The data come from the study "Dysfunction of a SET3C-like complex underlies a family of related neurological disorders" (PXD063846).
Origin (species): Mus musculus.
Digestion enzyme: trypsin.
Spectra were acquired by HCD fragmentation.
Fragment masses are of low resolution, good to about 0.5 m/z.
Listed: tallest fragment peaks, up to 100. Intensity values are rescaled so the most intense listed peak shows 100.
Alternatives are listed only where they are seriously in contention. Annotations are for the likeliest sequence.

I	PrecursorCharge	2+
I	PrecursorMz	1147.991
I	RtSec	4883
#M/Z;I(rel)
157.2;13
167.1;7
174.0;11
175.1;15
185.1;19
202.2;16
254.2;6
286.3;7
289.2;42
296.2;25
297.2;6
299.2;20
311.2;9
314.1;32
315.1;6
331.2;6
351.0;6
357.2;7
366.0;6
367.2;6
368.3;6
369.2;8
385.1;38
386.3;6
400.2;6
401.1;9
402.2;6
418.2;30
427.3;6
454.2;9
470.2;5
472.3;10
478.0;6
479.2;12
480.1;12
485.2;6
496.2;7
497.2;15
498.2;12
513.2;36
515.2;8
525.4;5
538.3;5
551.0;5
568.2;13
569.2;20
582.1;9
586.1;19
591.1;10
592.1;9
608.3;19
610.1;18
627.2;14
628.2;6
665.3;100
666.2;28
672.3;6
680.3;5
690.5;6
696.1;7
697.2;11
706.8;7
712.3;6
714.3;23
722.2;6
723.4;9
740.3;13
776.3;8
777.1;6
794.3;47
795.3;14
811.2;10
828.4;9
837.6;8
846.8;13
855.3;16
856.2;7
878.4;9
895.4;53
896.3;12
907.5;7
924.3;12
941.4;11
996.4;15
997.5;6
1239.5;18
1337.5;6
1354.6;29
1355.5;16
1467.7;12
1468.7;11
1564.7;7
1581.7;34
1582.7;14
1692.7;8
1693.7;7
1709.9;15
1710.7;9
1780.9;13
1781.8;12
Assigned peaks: 175.1: y1, 289.2: y2, 418.2: y3, 608.3: y4, 665.3: y5, 794.3: y6, 895.4: y7, 996.4: y8, 1239.5: y10, 1354.6: y11, 1467.7: y12, 1581.7: y13, 855.3: y14++, 1780.9: y15, 202.2: b2, 299.2: b3, 515.2: b5, 586.1: b6, 714.3: b7, 828.4: b8, 941.4: b9, 157.2: y1-H2O, 400.2: y3-H2O, 401.1: y3-NH3, 591.1: y4-NH3, 776.3: y6-H2O, 878.4: y7-NH3, 1337.5: y11-NH3, 1564.7: y13-NH3, 1692.7: y14-NH3, 185.1: b2-NH3, 369.2: b4-NH3, 497.2: b5-H2O, 568.2: b6-H2O, 569.2: b6-NH3, 697.2: b7-NH3, 811.2: b8-NH3, 924.3: b9-NH3, 174.0: a2, 666.2: y5 M+1, 795.3: y6 M+1, 896.3: y7 M+1, 997.5: y8 M+1, 1355.5: y11 M+1, 1468.7: y12 M+1, 1582.7: y13 M+1, 1693.7: y14-NH3 M+1, 1781.8: y15 M+1
Proposed peptide: NSPSEAQNLDENTTEGW[+3.9949]ENR (confidence 90%)
Molecular formula: C91H139N29O41 | Calculated mass: 2293.9683 Da | Intensity explained: 63% | Bonds covered: 16 of 19 | Protein: Histone-lysine N-methyltransferase SETD5 (Setd5, Q5XJV7) | Residues: 190-209 | Species: Mus musculus | Neutral mass: 2293.967 Da | Order not fixed by the main ion series: N1-S2, S4-E5, E11-N12